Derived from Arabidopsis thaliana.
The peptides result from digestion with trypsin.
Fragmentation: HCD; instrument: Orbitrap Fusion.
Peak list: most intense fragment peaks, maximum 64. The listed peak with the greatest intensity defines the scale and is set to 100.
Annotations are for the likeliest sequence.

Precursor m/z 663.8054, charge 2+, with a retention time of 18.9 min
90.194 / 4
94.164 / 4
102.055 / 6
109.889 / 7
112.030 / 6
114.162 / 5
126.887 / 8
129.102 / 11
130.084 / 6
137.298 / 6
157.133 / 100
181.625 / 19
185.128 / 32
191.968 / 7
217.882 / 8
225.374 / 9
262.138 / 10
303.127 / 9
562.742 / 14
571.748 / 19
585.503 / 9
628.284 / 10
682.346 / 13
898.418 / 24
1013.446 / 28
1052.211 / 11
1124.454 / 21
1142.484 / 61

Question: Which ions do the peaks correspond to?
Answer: 262.138 is y2 +DK, 682.346 is y5 +YKE, 898.418 is y7 +SE, 1013.446 is y8 +D, 1142.484 is y9 +E, 571.748 is y9++, 628.284 is y10++ +I, 185.128 is b2 +AI, 129.102 is y1-H2O, 130.084 is y1-NH3, 562.742 is y9-H2O++, 157.133 is a2, 102.055 is Imm-E

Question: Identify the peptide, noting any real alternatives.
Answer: AIEDSEYKEDK (secure)

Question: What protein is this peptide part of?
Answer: Protein arginine N-methyltransferase 1.1 (PRMT11, Q9SU94), residues 221 to 231; the same sequence is also encoded elsewhere (other genes: 2).